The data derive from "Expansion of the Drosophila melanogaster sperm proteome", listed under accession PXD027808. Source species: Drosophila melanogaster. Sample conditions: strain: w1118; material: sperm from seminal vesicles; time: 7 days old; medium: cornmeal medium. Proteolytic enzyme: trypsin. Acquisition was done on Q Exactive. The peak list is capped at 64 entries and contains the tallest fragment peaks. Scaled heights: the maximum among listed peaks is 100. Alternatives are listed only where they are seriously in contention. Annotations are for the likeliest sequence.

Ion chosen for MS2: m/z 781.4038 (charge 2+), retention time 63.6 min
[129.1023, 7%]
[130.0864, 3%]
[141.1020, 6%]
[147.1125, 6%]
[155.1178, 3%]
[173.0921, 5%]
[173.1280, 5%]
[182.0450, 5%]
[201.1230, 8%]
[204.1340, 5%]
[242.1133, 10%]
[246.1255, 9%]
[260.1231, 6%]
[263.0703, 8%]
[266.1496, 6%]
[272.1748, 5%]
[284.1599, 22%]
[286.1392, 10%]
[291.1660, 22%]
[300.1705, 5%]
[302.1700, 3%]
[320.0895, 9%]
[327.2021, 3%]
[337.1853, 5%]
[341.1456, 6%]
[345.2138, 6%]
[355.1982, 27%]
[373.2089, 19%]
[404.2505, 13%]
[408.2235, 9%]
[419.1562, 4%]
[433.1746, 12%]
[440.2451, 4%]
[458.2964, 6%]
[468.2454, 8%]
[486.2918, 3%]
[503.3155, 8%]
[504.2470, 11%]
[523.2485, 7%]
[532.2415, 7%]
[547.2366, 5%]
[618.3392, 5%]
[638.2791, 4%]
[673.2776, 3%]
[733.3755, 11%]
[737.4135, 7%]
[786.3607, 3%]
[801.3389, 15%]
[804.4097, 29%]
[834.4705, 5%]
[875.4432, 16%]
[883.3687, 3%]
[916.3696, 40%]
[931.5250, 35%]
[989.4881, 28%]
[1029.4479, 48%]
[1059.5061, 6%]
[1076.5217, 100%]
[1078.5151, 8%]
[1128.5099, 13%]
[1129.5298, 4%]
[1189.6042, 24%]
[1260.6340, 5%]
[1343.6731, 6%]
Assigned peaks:
* 147.11 = y1
* 204.13 = y2
* 291.17 = y3
* 404.25 = y4
* 503.32 = y5
* 618.34 = y6
* 733.38 = y7
* 804.41 = y8
* 875.44 = y9
* 989.49 = y10
* 1076.52 = y11
* 1189.60 = y12
* 1260.63 = y13
* 201.12 = b2
* 302.17 = b3
* 373.21 = b4
* 486.29 = b5
* 129.10 = y1-H2O
* 130.09 = y1-NH3
* 1343.67 = y14-H2O
* 284.16 = b3-H2O
* 355.20 = b4-H2O
* 173.13 = a2
* 345.21 = a4
* 458.30 = a5
* 173.09 = int. TA
* 242.11 = int. STA-H2O
* 260.12 = int. STA
Proposed peptide: LSTAISNAADDVISGK
Certainty: 0.99
Could also be: none
Mods: none
Precursor mass error: -4.1 ppm
Intensity explained: 54%
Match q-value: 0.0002
Taxon: Drosophila melanogaster
Measured neutral mass: 1560.793 Da
Order not shown by the fragments: L1-S2
Probable co-eluting peptide: LGDM(ox)VIDYDDNFK, charge 2, m/z 780.84; its peaks: b3 286.14, y3 408.22, b4 433.17, y4 523.25, b5 532.24, y5 638.28, y6 801.34, y7 916.37, y8 1029.45